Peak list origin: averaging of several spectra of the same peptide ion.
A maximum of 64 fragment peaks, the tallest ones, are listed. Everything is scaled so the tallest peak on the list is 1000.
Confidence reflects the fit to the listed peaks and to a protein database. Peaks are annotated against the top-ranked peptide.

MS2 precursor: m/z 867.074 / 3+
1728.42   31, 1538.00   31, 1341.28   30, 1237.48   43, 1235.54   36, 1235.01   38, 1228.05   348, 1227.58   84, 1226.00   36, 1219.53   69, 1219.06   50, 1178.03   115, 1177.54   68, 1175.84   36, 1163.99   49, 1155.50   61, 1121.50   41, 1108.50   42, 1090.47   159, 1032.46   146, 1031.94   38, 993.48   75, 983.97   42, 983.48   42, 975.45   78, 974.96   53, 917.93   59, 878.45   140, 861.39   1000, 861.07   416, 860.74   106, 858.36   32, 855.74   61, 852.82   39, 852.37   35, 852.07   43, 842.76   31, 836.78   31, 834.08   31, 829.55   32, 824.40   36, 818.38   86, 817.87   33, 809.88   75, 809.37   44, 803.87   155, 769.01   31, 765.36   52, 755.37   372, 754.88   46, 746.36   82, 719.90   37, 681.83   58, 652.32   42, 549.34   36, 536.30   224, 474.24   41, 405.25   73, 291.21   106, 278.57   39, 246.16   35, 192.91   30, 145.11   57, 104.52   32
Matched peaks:
mz,ion
291.21,y1 +K(itraq4)
405.25,y2 +N
536.30,y3 +M
765.36,y5 +ND
878.45,y6 +I
993.48,y7 +D
1108.50,y8 +D
755.37,y10^2+ +K(itraq4)E
983.48,y14^2+
1177.54,y17^2+ +NNC(cam)
246.16,b1 +(itraq4)-T
474.24,b3 +NN
975.45,b7
1090.47,b8 +D
681.83,b9^2+ +K(itraq4)
746.36,b10^2+ +E
803.87,b11^2+ +D
861.39,b12^2+ +D
917.93,b13^2+ +I
974.96,b14^2+ +N
1032.46,b15^2+ +D
1219.53,y9-H2O
852.37,b12-H2O^2+
861.07,parent-H2O^3+
145.11,cleaved tag
983.97,y14^2+ isotope
1178.03,y17^2+ isotope
Hits:
1) (itraq4)-TNNC(cam)NNLDK(itraq4)EDDINDMNK(itraq4): almost certain
Molecular formula: C95[13C]9H171N30[15N]3O40S2
Explained intensity: 66%
Backbone bonds with an ion: 14 of 17
Residues whose order the peaks leave open: N5-L7

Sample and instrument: The sample originates from Plasmodium falciparum. Fragmentation method: HCD.